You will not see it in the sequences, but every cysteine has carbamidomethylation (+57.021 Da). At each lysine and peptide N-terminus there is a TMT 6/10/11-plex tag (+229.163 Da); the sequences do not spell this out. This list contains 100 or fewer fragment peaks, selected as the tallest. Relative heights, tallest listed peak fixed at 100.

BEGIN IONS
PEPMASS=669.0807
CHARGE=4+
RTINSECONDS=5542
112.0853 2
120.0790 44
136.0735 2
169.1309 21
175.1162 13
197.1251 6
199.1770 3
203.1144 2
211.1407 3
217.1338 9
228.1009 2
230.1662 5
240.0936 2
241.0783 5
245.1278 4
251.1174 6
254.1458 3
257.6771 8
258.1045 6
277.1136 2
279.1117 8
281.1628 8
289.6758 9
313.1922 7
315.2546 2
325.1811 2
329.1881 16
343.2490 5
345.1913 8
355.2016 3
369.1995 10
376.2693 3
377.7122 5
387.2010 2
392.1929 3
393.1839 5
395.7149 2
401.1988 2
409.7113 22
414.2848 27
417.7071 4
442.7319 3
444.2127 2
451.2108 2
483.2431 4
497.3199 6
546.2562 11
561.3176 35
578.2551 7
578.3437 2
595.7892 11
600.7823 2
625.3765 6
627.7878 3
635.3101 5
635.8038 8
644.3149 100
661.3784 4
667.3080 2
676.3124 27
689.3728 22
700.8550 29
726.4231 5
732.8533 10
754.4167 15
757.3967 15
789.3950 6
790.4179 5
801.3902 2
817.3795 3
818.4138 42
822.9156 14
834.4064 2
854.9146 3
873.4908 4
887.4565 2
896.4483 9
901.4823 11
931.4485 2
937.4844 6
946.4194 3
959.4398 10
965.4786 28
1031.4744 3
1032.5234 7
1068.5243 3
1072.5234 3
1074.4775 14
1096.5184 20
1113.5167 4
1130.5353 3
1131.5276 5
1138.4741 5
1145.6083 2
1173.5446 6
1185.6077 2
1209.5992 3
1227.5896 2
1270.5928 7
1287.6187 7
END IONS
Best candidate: LAM(ox)QEFMILPVGAESFRDAM(ox)R
Posterior probability: 99%
Chemical formula: C114[13C]4H190N29[15N]O34S3
Calculated mass: 2672.3327 Da
Share of listed intensity explained: 69%
From protein: Gamma-enolase (Eno2, P17183)
Position in protein: 163-183
Protein's organism: Mus musculus
Measured neutral mass: 2672.294 Da
Identified fragments:
- R-NH3 immonium, 112.0853
- F immonium, 120.0790
- y1, 175.1162
- intact tag, 230.1662
- int(GAE-H2O), 240.0936
- int(PVG), 254.1458
- int(GAE), 258.1045
- a1, 315.2546
- int(PVGA), 325.1811
- y3-CH4SO, 329.1881
- b1, 343.2490
- int(FMI), 392.1929
- y3, 393.1839
- b2, 414.2848
- y4-CH4SO, 444.2127
- y12+++, 451.2108
- b3-CH4SO, 497.3199
- y10-CH4SO++, 546.2562
- b3, 561.3176
- y10++, 578.2551
- y11-CH4SO++, 595.7892
- b4-CH4SO, 625.3765
- y11++, 627.7878
- y12-CH4SO++, 644.3149
- a4, 661.3784
- y12-H2O++, 667.3080
- y12++, 676.3124
- b4, 689.3728
- y13-CH4SO++, 700.8550
- y13++, 732.8533
- b5-CH4SO, 754.4167
- y14-CH4SO++, 757.3967
- y14++, 789.3950
- a5, 790.4179
- b5-NH3, 801.3902
- b5, 818.4138
- y15-CH4SO++, 822.9156
- y7-CH4SO, 834.4064
- y15++, 854.9146
- b6-CH4SO, 901.4823
- a6, 937.4844
- b6, 965.4786
- b7-CH4SO, 1032.5234
- a7, 1068.5243
- b7, 1096.5184
- y10-NH3, 1138.4741
- b8-CH4SO, 1145.6083
- b8, 1209.5992
- y12-CH4SO, 1287.6187

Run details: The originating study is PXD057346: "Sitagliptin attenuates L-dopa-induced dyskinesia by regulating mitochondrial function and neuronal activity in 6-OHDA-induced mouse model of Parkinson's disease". The material is from Mus musculus. Conditions of this sample: run type: fraction series; material: striatum; mixed conditions: vehicle + L-dopa and sitagliptin + L-dopa; fraction: fraction 11. Cleaved with trypsin. Data were collected with HCD fragmentation on Orbitrap Exploris 240.